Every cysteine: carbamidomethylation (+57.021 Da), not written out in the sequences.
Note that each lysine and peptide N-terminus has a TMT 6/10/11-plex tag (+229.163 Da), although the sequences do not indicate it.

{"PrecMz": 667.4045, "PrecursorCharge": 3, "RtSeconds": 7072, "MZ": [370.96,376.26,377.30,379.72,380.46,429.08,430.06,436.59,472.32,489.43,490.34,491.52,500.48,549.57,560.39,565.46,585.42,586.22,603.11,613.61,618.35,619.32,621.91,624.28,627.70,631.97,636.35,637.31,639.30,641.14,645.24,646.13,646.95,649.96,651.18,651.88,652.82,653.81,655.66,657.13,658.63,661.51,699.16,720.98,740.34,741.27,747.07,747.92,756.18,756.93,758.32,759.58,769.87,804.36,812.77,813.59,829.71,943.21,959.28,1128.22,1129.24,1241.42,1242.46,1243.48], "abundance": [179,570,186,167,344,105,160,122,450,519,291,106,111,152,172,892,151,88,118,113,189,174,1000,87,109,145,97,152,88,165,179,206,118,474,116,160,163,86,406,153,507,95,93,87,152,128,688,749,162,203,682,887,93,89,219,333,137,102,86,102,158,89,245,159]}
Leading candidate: FIQPNIGELPTALK as its M+1 isotope
Assignment confidence: probable, 90%
Not ruled out: IEERNEELLKLR, outside chance, 5%
More than one peptide fits the precursor and some of the fragments.
Chemical formula: C88[13C]8H157N19[15N]2O24 | Calculated mass: 1998.1919 Da | Backbone bonds with an ion: 7 of 13 | Stretches of unproven order: F1-Q3, P4-G7, E8-L9
Fragment ions (best match): y5 758.32, y1 376.26, y2 489.43, b2-18 or y2-17 472.32, b3 618.35, y3 560.39, y5^2 379.72, b7^2 500.48, y4 661.51

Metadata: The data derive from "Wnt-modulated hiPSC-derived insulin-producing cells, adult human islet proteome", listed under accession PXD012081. Organism(s): Homo sapiens. Sample details: run type: fraction series; material: hiPSC-derived pancreatic endocrine cells and adult pancreatic islets (mixed in TMT pool); extract: basic pH reversed-phase peptide fraction. Proteolytic enzyme: trypsin. MS2 spectra: CID, acquired on Orbitrap Fusion. Fragment masses are of low resolution, good to about 0.5 m/z.